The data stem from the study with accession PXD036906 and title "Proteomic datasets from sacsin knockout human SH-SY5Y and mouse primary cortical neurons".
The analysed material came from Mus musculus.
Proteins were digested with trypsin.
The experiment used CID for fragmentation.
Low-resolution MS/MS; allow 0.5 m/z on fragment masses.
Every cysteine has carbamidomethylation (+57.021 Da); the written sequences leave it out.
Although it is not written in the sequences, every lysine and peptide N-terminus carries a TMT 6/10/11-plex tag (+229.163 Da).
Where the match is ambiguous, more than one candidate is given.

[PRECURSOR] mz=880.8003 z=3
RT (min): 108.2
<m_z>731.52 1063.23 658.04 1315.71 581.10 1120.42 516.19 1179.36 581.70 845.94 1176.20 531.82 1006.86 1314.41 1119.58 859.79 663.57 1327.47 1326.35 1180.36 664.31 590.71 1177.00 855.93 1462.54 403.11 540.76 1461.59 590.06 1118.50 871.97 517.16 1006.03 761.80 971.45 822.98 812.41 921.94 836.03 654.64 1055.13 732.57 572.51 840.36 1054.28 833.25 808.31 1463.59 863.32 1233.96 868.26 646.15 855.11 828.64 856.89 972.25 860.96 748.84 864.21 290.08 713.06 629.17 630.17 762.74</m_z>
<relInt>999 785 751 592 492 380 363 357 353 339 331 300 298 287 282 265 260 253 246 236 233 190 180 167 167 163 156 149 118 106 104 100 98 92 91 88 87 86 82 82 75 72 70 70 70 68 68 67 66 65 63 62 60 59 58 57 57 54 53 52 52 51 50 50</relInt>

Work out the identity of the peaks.
- y2, 290.08
- y3, 403.11
- y4, 516.19
- y5, 629.17
- y8, 971.45
- y9, 1118.50
- y11, 1314.41
- y11++, 658.04
- y12, 1461.59
- y12++, 731.52
- b4, 664.31
- b8++, 540.76
- b9, 1179.36
- b10, 1326.35
- b10++, 663.57
- b12++, 761.80
- b16++, 1006.86
- b17++, 1063.23
- b18++, 1119.58
- b19++, 1176.20
- b4-H2O, 646.15
- b10-H2O++, 654.64
- y4 isotope, 517.16
- b9 isotope, 1180.36
- b10 isotope, 1327.47
- y12 isotope, 1462.54

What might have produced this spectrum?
{"EFTGSQNSVFPVFDNLLLLDR": "99%"}

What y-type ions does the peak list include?
y2, y3, y4, y5, y8, y9, y11 and y12.

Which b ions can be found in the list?
b4, b8, b9, b10, b12, b16, b17, b18 and b19.

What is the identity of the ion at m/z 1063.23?
The peak at m/z 1063.23 is b17++: the first 17 residues (EFTGSQNSVFPVFDNLL), charge 2+.